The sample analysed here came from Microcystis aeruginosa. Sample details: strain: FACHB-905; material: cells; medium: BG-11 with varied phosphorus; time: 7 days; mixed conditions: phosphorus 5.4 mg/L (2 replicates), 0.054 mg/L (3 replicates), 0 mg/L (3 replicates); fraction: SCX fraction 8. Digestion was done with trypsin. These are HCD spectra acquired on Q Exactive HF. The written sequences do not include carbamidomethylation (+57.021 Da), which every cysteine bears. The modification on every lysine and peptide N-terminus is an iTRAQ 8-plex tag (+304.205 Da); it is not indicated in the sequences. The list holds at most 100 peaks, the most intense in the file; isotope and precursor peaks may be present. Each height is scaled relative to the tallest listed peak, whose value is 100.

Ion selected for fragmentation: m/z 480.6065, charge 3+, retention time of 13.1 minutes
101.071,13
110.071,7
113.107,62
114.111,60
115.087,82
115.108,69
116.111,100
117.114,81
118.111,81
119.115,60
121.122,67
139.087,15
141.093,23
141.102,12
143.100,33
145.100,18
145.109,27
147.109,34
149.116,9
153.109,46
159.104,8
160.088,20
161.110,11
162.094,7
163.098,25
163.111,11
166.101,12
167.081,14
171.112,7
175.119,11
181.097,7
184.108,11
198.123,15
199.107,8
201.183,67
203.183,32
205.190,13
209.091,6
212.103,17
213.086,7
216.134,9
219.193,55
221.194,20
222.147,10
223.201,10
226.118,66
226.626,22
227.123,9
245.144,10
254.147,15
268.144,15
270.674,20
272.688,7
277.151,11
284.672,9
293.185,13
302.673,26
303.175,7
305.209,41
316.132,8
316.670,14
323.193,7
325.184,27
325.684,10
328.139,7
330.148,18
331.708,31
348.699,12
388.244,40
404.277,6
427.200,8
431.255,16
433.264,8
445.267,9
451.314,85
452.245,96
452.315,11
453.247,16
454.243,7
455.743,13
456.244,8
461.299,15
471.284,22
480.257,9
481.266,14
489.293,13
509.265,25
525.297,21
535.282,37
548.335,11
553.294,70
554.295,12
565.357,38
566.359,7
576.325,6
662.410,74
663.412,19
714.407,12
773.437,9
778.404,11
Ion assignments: 101.07 (immonium Q); 113.11 (tag reporter); 114.11 (tag reporter); 115.11 (tag reporter); 116.11 (tag reporter); 117.11 (tag reporter); 118.11 (tag reporter); 119.12 (tag reporter); 121.12 (tag reporter); 305.21 (whole tag); 323.19 (y3-NH3^2+); 331.71 (y3^2+); 451.31 (y1); 452.25 (b1); 452.32 (y1 iso1); 453.25 (b1 iso1); 489.29 (b2-CH4SO); 525.30 (a2); 535.28 (b2-H2O); 548.34 (y2-NH3); 553.29 (b2); 554.30 (b2 iso1); 565.36 (y2); 566.36 (y2 iso1); 662.41 (y3); 663.41 (y3 iso1); 714.41 (b4-CH4SO); 773.44 (y4-NH3); 778.40 (b4)
Plausible peptides: {"M(+15.99)TPQPNK": "probable"}
Molecular formula: C48[13C]14H106N16[15N]2O18S; Theoretical neutral mass: 1438.8064 Da; Error: -6.0 ppm; Intensity explained: 49%; Cleavages seen: 5 of 6; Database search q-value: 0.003